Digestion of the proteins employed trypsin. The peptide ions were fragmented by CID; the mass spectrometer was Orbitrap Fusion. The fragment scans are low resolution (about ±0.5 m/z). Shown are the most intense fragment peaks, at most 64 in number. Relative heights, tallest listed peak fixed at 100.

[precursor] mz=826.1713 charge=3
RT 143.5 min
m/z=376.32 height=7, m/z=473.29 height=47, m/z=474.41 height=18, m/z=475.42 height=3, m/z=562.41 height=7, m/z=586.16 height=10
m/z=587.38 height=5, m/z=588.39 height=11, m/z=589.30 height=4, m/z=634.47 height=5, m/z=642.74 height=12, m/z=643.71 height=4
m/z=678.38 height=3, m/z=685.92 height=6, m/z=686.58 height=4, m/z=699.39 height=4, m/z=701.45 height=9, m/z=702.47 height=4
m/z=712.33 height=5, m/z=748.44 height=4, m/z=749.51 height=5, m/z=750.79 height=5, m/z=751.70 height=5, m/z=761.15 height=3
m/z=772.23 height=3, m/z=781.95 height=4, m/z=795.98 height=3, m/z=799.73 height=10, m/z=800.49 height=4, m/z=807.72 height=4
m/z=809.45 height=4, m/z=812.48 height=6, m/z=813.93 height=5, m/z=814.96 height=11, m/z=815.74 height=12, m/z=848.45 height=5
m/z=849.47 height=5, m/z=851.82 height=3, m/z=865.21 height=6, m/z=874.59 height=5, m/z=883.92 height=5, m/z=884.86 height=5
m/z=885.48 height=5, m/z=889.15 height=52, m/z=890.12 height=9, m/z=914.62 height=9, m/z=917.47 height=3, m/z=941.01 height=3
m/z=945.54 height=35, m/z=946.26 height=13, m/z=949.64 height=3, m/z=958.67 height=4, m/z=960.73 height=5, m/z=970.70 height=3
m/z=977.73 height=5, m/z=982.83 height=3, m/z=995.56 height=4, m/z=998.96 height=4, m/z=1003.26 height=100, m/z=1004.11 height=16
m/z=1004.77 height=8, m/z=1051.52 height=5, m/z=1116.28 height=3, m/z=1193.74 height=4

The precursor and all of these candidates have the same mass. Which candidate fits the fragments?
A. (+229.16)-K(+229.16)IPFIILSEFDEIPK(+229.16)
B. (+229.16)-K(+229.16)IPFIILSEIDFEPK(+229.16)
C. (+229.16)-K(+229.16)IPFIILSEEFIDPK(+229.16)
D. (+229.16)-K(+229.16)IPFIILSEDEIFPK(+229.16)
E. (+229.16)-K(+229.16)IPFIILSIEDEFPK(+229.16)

C

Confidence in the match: very high
Fragment ions: 376.32 y1; 473.29 y2; 474.41 y2 iso1; 586.16 b6(2+); 588.39 y3; 589.30 y3 iso1; 642.74 b7(2+); 685.92 b8(2+); 701.45 y4; 702.47 y4 iso1; 814.96 b10(2+); 848.45 y5; 889.15 y13(2+); 945.54 y14(2+); 1193.74 y8